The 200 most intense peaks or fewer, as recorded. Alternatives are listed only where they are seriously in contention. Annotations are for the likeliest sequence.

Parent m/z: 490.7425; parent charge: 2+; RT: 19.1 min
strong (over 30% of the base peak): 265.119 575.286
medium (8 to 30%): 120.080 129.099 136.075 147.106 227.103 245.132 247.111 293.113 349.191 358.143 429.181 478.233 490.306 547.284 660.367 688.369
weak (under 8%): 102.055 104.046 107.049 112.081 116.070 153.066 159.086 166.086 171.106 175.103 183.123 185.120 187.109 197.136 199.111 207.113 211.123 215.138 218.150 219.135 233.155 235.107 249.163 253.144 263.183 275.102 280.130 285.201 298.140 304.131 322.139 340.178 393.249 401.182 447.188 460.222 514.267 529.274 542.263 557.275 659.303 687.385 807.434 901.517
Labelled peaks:
218.150 y2
349.191 y3
478.233 y4
575.286 y5
688.369 y6
293.113 b2
460.222 y4-18
557.275 y5-18
275.102 b2-18
102.055 a1
265.119 a2
227.103 int PE
358.143 int PEM
429.181 int PEMA
136.075 immonium Y
First choice: EYLPEMAK
Confidence: 0.99
Theoretical neutral mass: 979.4685 Da; Precursor error: +2.0 ppm; Explained intensity: 51%; Backbone bonds with an ion: 5 of 7; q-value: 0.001; Measured neutral mass: 979.470 Da; Order not fixed by the main ion series: E1-Y2, A7-K8

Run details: Proteins were proteolysed with trypsin.